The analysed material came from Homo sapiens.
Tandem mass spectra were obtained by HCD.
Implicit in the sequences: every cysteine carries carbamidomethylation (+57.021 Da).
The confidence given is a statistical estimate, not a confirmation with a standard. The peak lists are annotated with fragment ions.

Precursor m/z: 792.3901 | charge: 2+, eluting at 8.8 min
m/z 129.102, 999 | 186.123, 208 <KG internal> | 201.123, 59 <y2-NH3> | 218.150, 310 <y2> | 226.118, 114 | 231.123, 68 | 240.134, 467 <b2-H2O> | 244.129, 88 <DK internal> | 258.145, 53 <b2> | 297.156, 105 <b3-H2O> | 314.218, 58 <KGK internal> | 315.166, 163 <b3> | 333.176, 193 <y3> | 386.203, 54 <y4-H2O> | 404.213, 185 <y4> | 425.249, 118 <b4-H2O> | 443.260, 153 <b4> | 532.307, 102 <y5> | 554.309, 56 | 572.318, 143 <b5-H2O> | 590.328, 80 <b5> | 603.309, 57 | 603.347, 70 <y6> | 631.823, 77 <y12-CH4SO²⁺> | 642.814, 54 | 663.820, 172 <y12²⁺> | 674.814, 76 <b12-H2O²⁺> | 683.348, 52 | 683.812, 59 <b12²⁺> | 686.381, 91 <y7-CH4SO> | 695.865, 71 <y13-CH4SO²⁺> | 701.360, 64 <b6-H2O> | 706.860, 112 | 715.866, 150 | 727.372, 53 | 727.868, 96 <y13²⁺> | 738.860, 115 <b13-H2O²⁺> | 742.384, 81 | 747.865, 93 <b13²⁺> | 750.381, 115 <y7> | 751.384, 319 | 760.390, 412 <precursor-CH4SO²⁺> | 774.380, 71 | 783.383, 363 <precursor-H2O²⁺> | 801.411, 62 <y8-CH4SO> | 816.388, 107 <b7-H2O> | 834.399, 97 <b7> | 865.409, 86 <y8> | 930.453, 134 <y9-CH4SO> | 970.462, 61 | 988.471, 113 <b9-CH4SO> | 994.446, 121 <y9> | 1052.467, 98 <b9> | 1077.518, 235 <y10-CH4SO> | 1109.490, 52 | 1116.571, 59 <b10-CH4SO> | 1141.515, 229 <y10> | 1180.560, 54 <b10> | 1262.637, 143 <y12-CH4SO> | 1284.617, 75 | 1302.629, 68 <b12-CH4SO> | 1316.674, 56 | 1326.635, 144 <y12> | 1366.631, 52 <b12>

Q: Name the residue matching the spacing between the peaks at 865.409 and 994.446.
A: Subtraction gives 129.037, which matches the residue mass of glutamate (E) (129.043).

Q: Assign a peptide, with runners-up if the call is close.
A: EKGKFEDM[Oxidation]AKADKA - 99%

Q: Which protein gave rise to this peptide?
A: High mobility group protein B1 (HMGB1, P09429), residues 56 to 69; it is shared, with other genes numbering 1.

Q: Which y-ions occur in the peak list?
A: y2, y3, y4, y5, y6, y7, y8, y9, y10, y12 and y13.

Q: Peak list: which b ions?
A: b2, b3, b4, b5, b7, b9, b10, b12 and b13.

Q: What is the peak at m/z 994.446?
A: Identity of m/z 994.446: y9 - the last 9 residues (EDMAKADKA), charge 1+.